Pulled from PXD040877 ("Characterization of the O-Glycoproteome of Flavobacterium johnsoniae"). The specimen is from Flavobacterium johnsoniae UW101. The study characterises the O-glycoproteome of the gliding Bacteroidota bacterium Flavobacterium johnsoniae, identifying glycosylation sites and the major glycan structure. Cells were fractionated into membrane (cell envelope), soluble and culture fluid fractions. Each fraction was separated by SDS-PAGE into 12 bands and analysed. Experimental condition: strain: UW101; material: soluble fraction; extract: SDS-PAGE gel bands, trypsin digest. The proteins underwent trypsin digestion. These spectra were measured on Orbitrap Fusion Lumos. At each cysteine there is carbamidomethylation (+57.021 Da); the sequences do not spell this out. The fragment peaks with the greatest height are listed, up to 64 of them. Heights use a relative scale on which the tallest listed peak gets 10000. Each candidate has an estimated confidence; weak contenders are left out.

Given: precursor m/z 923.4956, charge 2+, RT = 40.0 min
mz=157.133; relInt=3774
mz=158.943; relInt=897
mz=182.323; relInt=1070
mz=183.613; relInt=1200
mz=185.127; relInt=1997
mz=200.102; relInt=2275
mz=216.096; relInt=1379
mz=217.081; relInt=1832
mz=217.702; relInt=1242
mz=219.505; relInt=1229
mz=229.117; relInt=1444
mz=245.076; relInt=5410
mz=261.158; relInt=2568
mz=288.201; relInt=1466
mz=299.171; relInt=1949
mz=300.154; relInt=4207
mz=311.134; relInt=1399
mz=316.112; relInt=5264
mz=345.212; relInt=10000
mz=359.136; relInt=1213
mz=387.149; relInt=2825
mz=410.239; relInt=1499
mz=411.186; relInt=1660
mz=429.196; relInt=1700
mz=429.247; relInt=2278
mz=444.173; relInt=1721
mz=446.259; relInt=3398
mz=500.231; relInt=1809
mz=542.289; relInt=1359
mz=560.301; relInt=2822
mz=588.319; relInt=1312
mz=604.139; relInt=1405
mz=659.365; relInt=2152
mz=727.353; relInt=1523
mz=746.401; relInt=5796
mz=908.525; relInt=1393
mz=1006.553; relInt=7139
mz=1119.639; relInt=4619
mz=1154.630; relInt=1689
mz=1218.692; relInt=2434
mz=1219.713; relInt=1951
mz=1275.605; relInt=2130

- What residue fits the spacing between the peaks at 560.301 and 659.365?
  Here the gap is 99.064, a match for valine (V) with its residue mass of 99.068.

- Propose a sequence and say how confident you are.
  AIDEAQVIFISVNTPTK
ID confidence: 0.99

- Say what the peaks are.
  - y3 +PTK, 345.212
- y4 +T, 446.259
- y5 +N, 560.301
- y6 +V, 659.365
- y7 +S, 746.401
- y9 +FI, 1006.553
- y10 +I, 1119.639
- b2 +AI, 185.127
- b3 +D, 300.154
- b4 +E, 429.196
- b5 +A, 500.231
- b7 +QV, 727.353
- y5-H2O, 542.289
- b4-H2O, 411.186
- a2, 157.133
- AQ internal, 200.102
- NT internal, 216.096
- DE-CO internal, 217.081
- ID internal, 229.117
- DE internal, 245.076
- IF internal, 261.158
- AQV internal, 299.171
- DEA internal, 316.112
- DEAQ internal, 444.173

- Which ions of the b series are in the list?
  b2, b3, b4, b5 and b7.

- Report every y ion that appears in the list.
  y3, y4, y5, y6, y7, y9 and y10.